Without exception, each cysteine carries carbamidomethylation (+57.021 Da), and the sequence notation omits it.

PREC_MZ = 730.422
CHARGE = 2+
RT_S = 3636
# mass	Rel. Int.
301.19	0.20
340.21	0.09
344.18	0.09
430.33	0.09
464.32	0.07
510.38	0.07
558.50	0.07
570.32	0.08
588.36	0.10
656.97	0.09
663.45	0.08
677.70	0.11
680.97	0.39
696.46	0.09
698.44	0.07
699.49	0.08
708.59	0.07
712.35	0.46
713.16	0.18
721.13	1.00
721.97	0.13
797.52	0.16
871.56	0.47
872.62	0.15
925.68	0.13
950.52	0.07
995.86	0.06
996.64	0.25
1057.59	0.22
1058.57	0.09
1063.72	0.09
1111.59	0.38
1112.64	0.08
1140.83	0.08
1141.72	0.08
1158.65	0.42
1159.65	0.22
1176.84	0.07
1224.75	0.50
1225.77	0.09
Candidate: VK[Label:13C(6)15N(2)]IDAQTGEILEK[Label:13C(6)15N(2)]
Reliability: 0.99
Matched intensity: 57%; Bonds covered: 10 of 12; Protein match: Neutral metalloproteinase (aur, A0A0H3KFC0); Location: 190-202; Organism: Staphylococcus aureus; Stretches of unproven order: G8-E9, E12-K13
Explained peaks:
* 510.38 = y4
* 696.46 = y6
* 797.52 = y7
* 925.68 = y8
* 996.64 = y9
* 1111.59 = y10
* 1224.75 = y11
* 680.97 = y12^2
* 464.32 = b4
* 663.45 = b6
* 950.52 = b9
* 1063.72 = b10
* 1176.84 = b11
* 1158.65 = b11-H2O
* 721.13 = precursor-H2O^2
* 1112.64 = y10 iso1
* 1159.65 = b11-H2O iso1
* 1225.77 = y11 iso1

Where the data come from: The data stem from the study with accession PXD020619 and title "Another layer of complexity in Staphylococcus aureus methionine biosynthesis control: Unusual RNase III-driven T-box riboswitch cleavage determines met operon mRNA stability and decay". Sample from Staphylococcus aureus subsp. aureus str. Newman. Protein digestion was performed with trypsin. Precursors were fragmented using CID. Fragment m/z values are accurate only to about 0.5.